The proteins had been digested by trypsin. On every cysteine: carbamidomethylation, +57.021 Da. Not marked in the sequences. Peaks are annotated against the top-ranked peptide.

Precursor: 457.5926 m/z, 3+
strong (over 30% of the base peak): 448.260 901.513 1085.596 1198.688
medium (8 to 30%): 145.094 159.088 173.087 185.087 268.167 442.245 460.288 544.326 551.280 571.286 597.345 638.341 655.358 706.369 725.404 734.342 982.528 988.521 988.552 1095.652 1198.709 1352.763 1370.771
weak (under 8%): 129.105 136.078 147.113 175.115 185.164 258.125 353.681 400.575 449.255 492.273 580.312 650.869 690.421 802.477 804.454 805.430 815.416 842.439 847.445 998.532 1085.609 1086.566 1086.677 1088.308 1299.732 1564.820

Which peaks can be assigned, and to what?
m/z 147.113: y(1)
m/z 448.260: y(4)
m/z 804.454: y(7)
m/z 901.513: y(8)
m/z 988.552: y(9)
m/z 1085.596: y(10)
m/z 1198.688: y(11)
m/z 1299.732: y(12)
m/z 268.167: b(3)-H2O
m/z 1370.771: p

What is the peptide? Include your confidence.
ATLPSPDKLPGFK 99%

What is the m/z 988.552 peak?
The signal at m/z 988.552 is annotated y(9): the last 9 residues (SPDKLPGFK), charge 1+.

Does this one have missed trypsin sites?
1 in total, after K8.

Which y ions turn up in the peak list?
y1, y4, y7, y8, y9, y10, y11 and y12.